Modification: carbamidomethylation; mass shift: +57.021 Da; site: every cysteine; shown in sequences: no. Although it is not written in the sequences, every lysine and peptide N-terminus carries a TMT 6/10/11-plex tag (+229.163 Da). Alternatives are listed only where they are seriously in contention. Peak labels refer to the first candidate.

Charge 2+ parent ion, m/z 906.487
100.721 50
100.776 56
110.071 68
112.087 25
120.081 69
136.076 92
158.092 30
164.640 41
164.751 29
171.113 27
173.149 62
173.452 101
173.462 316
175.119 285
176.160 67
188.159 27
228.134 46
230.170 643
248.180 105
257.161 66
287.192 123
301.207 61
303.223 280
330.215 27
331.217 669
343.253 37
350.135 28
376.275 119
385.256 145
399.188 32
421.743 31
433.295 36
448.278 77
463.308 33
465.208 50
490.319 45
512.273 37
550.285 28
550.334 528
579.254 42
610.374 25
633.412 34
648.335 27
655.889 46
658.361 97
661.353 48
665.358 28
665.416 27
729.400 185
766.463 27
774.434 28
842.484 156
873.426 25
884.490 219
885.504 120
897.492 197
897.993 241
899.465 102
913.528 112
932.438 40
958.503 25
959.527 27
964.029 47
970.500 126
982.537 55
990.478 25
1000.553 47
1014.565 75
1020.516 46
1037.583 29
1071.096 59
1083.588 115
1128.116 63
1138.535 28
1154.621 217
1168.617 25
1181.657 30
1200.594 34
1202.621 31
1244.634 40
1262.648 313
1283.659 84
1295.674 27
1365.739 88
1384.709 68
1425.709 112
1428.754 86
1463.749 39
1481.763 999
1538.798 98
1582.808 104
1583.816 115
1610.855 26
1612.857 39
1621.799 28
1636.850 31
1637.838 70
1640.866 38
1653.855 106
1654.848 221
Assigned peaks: y1+ at 175.119; y4+ at 550.334; y5+ at 665.358; y7+ at 899.465; y8+ at 970.500; y9+ at 1083.588; y10+ at 1154.621; y11+ at 1283.659; y12+ at 1384.709; y13+ at 1481.763; b1+ at 331.217; b4+ at 658.361; b5+ at 729.400; b6+ at 842.484; b7+ at 913.528; b8+ at 1000.553; b10+ at 1262.648; b11+ at 1425.709; b12+ at 1538.798; y1-NH3+ at 158.092; y2-NH3+ at 257.161; y5-NH3+ at 648.335; y13-H2O+ at 1463.749; b8-H2O+ at 982.537; b10-H2O+ at 1244.634; a1+ at 303.223; parent-H2O++ at 897.492; internal SFD at 350.135; internal PTEA at 399.188; internal PTEAL at 512.273; imm(R-NH3) at 112.087; imm(F) at 120.081; imm(Y) at 136.076; cleaved tag at 230.170; parent-H2O++ M+1 at 897.993
Rank 1: TPTEALASFDYIVR (confidence 90%)
Elemental formula: C80[13C]4H131N18[15N]O25 | Backbone bonds with an ion: 13 of 13 | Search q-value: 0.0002 | Residues whose order the peaks leave open: none

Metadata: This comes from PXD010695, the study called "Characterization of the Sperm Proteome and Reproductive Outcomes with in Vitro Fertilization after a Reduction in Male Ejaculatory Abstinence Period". The sample was obtained from Homo sapiens. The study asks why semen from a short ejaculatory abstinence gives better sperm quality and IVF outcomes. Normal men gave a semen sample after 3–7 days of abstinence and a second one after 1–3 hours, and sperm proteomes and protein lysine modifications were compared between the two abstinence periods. Sample conditions: material: sperm from semen; clinical group: normal. The protease here was trypsin. Acquisition details: instrument Orbitrap Fusion, fragmentation HCD.